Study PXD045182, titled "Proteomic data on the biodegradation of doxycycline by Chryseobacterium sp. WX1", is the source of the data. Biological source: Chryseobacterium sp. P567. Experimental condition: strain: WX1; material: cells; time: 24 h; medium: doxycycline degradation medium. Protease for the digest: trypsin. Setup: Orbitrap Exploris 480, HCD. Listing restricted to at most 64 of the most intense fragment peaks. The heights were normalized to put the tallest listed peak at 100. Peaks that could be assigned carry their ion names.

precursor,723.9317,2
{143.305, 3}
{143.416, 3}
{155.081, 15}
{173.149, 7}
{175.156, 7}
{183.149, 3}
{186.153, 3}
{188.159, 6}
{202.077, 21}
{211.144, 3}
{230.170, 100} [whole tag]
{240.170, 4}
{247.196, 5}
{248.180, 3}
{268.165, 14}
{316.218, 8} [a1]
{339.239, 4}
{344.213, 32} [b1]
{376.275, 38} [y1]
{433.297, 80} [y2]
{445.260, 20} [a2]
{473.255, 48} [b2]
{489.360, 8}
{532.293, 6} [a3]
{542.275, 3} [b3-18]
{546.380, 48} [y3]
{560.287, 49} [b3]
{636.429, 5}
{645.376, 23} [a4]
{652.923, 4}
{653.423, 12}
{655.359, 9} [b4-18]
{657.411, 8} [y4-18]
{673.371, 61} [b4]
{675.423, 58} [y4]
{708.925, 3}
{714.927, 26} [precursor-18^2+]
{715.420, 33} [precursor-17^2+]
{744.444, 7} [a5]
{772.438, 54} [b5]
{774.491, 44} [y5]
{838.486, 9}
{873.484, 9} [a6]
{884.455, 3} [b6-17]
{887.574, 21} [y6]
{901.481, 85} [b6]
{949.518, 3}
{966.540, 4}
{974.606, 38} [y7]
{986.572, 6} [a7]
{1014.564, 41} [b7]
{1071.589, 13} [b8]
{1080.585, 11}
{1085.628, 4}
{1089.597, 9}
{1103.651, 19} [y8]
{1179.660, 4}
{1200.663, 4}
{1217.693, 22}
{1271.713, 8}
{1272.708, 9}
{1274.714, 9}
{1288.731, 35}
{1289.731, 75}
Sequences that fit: {"[+229.1629]-NESLVEIGK[+229.1629]": "99%"}
PTMs: a TMT 6/10/11-plex tag on the N-terminus and a TMT 6/10/11-plex tag on K9 | Formula: C58[13C]8H113N13[15N]2O20 | Monoisotopic mass: 1445.8495 Da | Intensity explained: 74% | Order taken from the database: none